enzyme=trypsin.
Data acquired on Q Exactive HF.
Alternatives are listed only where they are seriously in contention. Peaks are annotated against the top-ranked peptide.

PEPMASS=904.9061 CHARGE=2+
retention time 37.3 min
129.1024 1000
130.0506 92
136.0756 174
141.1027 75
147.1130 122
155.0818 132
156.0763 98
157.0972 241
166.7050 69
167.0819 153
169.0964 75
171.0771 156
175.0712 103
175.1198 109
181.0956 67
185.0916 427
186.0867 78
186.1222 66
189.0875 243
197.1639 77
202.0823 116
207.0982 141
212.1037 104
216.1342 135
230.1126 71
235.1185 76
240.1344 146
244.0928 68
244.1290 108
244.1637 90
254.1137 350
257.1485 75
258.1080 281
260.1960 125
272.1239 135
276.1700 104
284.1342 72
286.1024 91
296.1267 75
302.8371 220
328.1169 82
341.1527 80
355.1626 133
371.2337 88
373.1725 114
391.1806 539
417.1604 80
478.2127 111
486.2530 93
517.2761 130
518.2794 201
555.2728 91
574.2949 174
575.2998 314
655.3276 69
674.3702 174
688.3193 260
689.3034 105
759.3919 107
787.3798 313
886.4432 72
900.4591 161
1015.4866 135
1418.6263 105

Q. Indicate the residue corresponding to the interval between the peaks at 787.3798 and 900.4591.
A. gap=113.0793; residue=leucine or isoleucine (L/I); residue mass=113.0841

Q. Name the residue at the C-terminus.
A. Threonine (T)

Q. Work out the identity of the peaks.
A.
391.18: y4
254.11: int SPS-H2O
787.38: b7
688.32: b6
189.09: y2-H2O
900.46: b8
207.10: y2
272.12: int SPS
1015.49: b9
373.17: y4-H2O
478.21: y5
1418.63: b13
486.25: b4
555.27: b5-H2O
371.23: b3
417.16: int DSDV

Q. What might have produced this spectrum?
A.
  KLEDSDVIDDSNSPSST [0.99]

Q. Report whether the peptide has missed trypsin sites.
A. 1 left uncut: after K1.

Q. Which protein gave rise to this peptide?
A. Uncharacterized protein (CNMCM8927_007681, A0AAN5YNG4, Aspergillus lentulus), residues 84 to 100 (other genes whose proteins hold it: 1).